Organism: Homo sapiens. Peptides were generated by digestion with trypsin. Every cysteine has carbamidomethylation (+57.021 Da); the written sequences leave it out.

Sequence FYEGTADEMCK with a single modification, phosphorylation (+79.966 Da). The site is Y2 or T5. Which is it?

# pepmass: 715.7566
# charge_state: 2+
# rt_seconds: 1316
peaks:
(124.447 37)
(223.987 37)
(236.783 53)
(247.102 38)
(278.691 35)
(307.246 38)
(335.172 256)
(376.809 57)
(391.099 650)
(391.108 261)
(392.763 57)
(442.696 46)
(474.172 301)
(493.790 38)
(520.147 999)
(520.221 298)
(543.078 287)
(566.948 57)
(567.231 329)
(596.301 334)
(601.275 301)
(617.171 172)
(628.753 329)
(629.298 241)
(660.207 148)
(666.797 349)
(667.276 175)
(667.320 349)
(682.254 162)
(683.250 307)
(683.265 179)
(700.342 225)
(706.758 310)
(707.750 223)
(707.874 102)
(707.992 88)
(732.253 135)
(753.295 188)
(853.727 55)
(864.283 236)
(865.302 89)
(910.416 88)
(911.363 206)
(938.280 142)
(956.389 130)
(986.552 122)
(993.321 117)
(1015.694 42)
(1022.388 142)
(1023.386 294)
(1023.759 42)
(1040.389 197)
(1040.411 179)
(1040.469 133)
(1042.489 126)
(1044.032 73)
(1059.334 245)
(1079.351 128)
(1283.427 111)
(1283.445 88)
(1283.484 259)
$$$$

Checked against b2 at 391.108, b3 at 520.147 and y8 at 911.363: Y2 fits, no fit for T5. Site assignment: Y2 (FY[Phospho]EGTADEMCK).

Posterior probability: 99%
Peaks accounted for:
b2: 391.108
b3: 520.147
y4: 567.231
b5-H2O: 660.207
y5: 682.254
p-H2O 2+: 706.758
y6: 753.295
b7: 864.283
y8: 911.363
b8: 993.321
y9-H2O: 1022.388
y9-NH3: 1023.386
y9: 1040.411
y10: 1283.427